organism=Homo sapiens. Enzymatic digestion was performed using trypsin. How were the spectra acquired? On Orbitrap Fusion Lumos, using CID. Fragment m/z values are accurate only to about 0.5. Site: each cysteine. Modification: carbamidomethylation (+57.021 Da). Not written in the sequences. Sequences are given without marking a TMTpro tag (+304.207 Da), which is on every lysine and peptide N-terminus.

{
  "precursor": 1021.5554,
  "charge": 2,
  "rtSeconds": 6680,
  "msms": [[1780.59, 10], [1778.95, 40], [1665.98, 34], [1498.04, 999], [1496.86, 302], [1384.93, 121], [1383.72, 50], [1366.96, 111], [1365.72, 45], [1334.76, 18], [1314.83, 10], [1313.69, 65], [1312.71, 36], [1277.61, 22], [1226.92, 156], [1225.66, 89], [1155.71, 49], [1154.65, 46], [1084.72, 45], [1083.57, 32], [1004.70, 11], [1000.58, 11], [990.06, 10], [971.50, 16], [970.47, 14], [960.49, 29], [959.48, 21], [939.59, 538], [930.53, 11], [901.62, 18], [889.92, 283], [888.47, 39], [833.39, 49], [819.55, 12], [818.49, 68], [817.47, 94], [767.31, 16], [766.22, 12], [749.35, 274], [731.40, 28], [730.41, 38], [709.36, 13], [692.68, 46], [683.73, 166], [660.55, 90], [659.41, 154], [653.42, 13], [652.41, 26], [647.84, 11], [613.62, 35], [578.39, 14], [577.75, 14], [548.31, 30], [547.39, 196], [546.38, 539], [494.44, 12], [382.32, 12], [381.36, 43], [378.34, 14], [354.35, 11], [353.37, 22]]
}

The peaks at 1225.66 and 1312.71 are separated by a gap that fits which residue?
The spacing of 87.05 matches serine (S), whose residue mass is 87.03.

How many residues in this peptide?
Residues: 17.

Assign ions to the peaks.
y5 at 546.38; y5+i at 547.39; b3 at 652.41; b3+i at 653.42; y6 at 659.41; y7 at 730.41; y8 at 817.47; y9 at 888.47; y10 at 959.48; b6 at 970.47; b7 at 1083.57; b8 at 1154.65; b9 at 1225.66; b10 at 1312.71; b11-H2O at 1365.72; b11 at 1383.72; b12 at 1496.86

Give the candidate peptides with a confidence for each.
YAICSALAASALPALVM(+15.99)
ID confidence: 99%

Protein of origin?
Large ribosomal subunit protein uL4 (RPL4, P36578), residues 122 to 138.